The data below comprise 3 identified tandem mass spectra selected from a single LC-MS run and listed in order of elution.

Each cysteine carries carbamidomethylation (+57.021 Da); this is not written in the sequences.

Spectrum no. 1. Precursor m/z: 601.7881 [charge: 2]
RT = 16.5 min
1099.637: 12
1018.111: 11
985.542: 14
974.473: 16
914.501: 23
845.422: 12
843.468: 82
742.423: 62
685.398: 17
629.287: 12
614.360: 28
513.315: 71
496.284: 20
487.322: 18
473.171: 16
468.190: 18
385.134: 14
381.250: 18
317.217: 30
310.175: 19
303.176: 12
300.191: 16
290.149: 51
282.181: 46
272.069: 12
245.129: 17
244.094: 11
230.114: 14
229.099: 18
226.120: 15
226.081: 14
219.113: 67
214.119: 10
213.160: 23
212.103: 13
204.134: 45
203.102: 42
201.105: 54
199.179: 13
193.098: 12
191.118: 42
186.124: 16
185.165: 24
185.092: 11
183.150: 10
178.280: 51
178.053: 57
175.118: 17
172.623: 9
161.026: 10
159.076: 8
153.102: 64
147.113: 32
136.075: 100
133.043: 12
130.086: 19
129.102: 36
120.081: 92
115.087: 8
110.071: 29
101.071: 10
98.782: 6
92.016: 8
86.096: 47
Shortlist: {"PMEDQDGLLGK": "99%"}
Formula: C50H83N13O19S; Intensity explained: 22%; Source protein: CCN family member 1 (CCN1, O00622)
Peak identities:
147.113,y1 +K
204.134,y2 +G
317.217,y3 +L
487.322,y5 +GL
845.422,y8 +DQD
974.473,y9 +E
229.099,b2 +PM
473.171,b4 +ED
129.102,y1-H2O
130.086,y1-NH3
186.124,y2-H2O
300.191,y3-NH3
201.105,a2
86.096,imm(L/I)
101.071,imm(Q)

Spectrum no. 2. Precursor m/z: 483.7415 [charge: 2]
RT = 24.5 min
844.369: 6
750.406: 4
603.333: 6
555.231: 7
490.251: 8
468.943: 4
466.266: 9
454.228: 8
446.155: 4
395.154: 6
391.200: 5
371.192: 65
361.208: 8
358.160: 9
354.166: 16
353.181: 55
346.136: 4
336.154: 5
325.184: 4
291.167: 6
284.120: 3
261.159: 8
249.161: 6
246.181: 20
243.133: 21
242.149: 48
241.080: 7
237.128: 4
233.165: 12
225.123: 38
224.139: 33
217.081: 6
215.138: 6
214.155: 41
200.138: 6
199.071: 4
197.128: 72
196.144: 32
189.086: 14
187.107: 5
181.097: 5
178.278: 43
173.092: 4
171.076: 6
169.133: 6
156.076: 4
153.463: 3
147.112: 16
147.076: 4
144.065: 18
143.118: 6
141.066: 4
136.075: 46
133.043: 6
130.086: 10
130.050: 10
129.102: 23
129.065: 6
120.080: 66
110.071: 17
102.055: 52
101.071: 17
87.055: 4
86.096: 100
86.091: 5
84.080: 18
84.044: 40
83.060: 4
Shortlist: {"DTFLEDVK": "90%"}
Formula: C43H67N9O16; Intensity explained: 35%; Source protein: Alpha-1-antiproteinase (SERPINA1, P34955)
Peak identities:
147.112,y1 +K
246.181,y2 +V
361.208,y3 +D
490.251,y4 +E
603.333,y5 +L
750.406,y6 +F
217.081,b2 +DT
129.102,y1-H2O
130.086,y1-NH3
199.071,b2-H2O
346.136,b3-H2O
189.086,a2
336.154,a3
358.160,int(LED)
84.044,imm(E-H2O)
84.080,imm(K-NH3)
86.096,imm(L/I)
102.055,imm(E)
120.080,imm(F)

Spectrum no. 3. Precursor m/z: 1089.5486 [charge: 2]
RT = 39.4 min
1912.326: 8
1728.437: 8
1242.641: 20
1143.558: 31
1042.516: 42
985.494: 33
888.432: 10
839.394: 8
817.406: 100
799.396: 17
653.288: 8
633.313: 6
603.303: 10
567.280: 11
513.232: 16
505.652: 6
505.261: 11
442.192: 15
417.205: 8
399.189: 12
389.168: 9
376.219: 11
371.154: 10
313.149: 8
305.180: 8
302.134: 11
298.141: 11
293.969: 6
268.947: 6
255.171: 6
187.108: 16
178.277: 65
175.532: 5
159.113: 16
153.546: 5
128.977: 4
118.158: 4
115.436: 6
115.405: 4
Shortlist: {"SVDSLTFSVVTGPAPSQEAGTK": "99%"}
Formula: C94H152N24O35; Intensity explained: 68%; Source protein: Protein-glutamine gamma-glutamyltransferase 2 (TGM2, P21980)
Peak identities:
305.180,y3 +GTK
376.219,y4 +A
505.261,y5 +E
633.313,y6 +Q
817.406,y8 +PS
888.432,y9 +A
985.494,y10 +P
1042.516,y11 +G
1143.558,y12 +T
1242.641,y13 +V
187.108,b2 +SV
302.134,b3 +D
389.168,b4 +S
603.303,b6 +LT
799.396,y8-H2O
371.154,b4-H2O
159.113,a2
313.149,int(PSQ)
442.192,int(PSQE)
513.232,int(PSQEA)

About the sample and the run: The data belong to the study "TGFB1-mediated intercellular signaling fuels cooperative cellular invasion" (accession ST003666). Organism(s): Homo sapiens. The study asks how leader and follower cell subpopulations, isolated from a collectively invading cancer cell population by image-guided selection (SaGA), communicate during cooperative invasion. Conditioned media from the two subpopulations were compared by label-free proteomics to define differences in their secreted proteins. The sample: material: conditioned medium; strain: leader subpopulation. The protease here was trypsin. How were the spectra acquired? On Thermo Orbitrap Fusion Lumos Tribrid, using HCD.